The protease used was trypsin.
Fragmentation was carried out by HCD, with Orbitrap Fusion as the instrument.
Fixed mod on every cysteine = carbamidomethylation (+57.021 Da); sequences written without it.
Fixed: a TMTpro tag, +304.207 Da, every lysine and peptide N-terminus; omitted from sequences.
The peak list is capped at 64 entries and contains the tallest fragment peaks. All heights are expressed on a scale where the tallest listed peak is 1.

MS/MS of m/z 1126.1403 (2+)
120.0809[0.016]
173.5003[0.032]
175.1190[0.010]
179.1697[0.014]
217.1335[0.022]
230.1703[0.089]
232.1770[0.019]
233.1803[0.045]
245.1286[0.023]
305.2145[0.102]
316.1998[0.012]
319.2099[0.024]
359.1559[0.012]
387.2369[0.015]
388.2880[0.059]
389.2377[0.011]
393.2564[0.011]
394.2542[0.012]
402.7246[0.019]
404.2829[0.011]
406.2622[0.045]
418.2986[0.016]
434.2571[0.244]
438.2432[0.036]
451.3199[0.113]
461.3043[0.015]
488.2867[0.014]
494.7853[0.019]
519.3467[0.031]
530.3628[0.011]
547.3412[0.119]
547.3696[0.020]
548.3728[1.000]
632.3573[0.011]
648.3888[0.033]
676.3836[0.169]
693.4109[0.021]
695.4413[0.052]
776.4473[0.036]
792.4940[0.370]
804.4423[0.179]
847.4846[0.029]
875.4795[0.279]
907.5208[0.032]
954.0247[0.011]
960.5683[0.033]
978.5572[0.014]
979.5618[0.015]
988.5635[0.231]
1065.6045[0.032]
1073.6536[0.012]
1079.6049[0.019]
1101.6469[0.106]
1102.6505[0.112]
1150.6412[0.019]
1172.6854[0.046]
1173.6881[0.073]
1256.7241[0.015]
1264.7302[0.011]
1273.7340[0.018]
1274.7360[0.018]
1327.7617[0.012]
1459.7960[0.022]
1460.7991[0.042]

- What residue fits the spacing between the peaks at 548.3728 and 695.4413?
  Gap of 147.0685 observed, consistent with residue mass 147.0684 for phenylalanine (F).

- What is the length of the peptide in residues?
  15 residues.

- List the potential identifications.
  #1 ELEQALLATADPFPK: very high

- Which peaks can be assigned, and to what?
  Imm-F = 120.08; int. PF-CO = 217.13; int. PF = 245.13; whole tag = 305.21; int. ATAD = 359.16; a1+ = 406.26; b1+ = 434.26; y1+ = 451.32; a2+ = 519.35; y2-H2O+ = 530.36; b2+ = 547.34; y2+ = 548.37; a3+ = 648.39; b3+ = 676.38; y3+ = 695.44; a4+ = 776.45; y4+ = 792.49; b4+ = 804.44; a5+ = 847.48; b5+ = 875.48; y5+ = 907.52; a6+ = 960.57; y6+ = 978.56; y6+ M+1 = 979.56; b6+ = 988.56; a7+ = 1073.65; y7+ = 1079.60; b7+ = 1101.65; b7+ M+1 = 1102.65; y8+ = 1150.64; b8+ = 1172.69; b9+ = 1273.73; b9+ M+1 = 1274.74; b11+ = 1459.80